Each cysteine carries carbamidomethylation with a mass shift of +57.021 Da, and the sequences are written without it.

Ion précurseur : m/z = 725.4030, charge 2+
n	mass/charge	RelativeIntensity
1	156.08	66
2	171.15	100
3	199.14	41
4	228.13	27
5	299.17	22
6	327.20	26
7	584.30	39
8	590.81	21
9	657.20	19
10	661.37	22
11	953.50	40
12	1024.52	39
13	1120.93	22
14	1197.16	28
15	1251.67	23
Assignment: VVAGVANALAHKYH
Est. probability: 99%
Elemental formula: C66H104N20O17 | Mass error: +1.8 ppm | Bonds covered: 7 of 13 | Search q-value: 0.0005 | Neutral mass: 1448.791 Da | Stretches of unproven order: N7-A10, H11-Y13
Assigned peaks: y_1 = 156.08 | a_2 = 171.15 | b_2 = 199.14 | int. VAG = 228.13 | b_4 = 327.20 | y_4 = 584.30 | y_11^2+ = 590.81 | y_8 = 953.50 | y_9 = 1024.52 | y_12 = 1251.67

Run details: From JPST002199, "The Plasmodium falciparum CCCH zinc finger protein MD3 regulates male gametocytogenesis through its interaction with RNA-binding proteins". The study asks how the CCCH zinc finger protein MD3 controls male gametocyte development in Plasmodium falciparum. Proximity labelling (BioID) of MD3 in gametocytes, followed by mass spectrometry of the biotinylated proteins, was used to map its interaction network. Sample details: organism: Plasmodium falciparum. Peptides were generated by digestion with trypsin. Fragmentation was carried out by HCD.